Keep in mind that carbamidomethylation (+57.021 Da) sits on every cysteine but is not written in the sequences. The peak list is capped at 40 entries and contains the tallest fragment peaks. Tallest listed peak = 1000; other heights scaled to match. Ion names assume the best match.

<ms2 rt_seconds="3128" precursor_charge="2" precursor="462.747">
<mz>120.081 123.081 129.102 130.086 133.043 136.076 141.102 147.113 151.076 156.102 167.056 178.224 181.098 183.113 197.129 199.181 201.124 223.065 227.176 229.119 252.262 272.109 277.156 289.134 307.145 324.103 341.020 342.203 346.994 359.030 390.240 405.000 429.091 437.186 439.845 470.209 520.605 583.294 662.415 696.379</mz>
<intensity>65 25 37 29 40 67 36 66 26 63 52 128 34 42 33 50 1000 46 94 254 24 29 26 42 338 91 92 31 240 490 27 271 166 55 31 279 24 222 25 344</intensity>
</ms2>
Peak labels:
y1+ 147.113
y2+ 307.145
y3+ 470.209
y4+ 583.294
y5+ 696.379
b2+ 229.119
b3+ 342.203
y1-H2O+ 129.102
y1-NH3+ 130.086
y2-H2O+ 289.134
a2+ 201.124
IL-CO internal 199.181
IL internal 227.176
LY internal 277.156
YC internal 324.103
LLY internal 390.240
LYC internal 437.186
Imm-C(cam) 133.043
Imm-Y 136.076
ID: DILLYCK - very strong, 99%
Modified residues: only the fixed ones | Share of listed intensity explained: 61% | Backbone bonds with an ion: 5 of 6 | Protein match: Serine repeat antigen 1 (PBANKA_0305100, A0A509AH14) | Location: 712-718 | Protein's organism: Plasmodium berghei | Measured neutral mass: 923.479 Da | Order not fixed by the main ion series: D1-I2

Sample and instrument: Source species: Plasmodium berghei ANKA. The study examines how the cGMP-dependent protein kinase PKG controls calcium signals in malaria parasites through its partner protein ICM1. Phosphoproteomic analysis in Plasmodium berghei gametocytes maps a densely phosphorylated ICM1 region whose phosphorylation depends on PKG activity. Experimental condition: strain: ANKA. Digestion of the proteins employed trypsin. Note that the instrument was Orbitrap Fusion Lumos.